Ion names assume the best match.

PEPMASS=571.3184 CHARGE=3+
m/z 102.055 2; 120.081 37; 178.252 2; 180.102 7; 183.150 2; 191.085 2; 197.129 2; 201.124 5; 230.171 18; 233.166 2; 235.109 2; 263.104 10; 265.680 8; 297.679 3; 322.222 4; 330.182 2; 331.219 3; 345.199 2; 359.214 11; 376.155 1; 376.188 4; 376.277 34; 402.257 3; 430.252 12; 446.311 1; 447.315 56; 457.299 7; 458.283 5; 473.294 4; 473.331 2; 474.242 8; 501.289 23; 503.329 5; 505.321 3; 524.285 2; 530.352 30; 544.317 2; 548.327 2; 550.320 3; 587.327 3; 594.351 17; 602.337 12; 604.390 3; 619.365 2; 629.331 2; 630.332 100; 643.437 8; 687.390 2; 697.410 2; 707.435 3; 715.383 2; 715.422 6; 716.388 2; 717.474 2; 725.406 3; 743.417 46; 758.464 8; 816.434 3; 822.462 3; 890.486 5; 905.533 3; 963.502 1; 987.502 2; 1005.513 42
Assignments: 376.277 y1; 447.315 y2; 594.351 y3; 297.679 y3 2+; 707.435 y4; 822.462 y5; 359.214 b1; 430.252 b2; 501.289 b3; 630.332 b4; 743.417 b5; 890.486 b6; 1005.513 b7; 530.352 y3-CH4SO; 265.680 y3-CH4SO 2+; 643.437 y4-CH4SO; 758.464 y5-CH4SO; 905.533 y6-CH4SO; 725.406 b5-H2O; 987.502 b7-H2O; 331.219 a1; 402.257 a2; 473.294 a3; 602.337 a4; 715.422 a5; 235.109 internal FD-CO; 263.104 internal FD; 376.155 internal DLM(+15.99); 376.188 internal IFD; 102.055 immonium E; 120.081 immonium F; 230.171 tag ion
Suggested sequence: (+229.16)-EAAEIFDLM(+15.99)AK(+229.16) [near certain]
Modified residues: a TMT 6/10/11-plex tag on the N-terminus, oxidation on M9 and a TMT 6/10/11-plex tag on K11
Chemical formula: C71[13C]8H128N14[15N]2O23S
Mass error: +3.8 ppm
Explained intensity: 85%
Backbone bonds with an ion: 10 of 10
Protein: DNA polymerase III subunit alpha (Dhaf_2410, B8FTK4)
Species: Desulfitobacterium hafniense
Observed mass: 1710.933 Da
Order not fixed by the main ion series: none

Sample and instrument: The sample is from Desulfitobacterium hafniense DCB-2. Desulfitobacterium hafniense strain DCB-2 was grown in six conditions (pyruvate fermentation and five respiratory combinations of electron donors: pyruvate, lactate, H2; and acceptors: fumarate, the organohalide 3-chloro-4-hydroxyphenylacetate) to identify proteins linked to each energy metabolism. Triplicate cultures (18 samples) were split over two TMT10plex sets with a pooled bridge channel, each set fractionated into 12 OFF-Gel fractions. Experimental condition: strain: DCB-2; material: cells; extract: OFF-Gel peptide fraction; fraction: 01. enzyme=trypsin. Peptides were fragmented with HCD and the spectra were recorded on Orbitrap Fusion Lumos.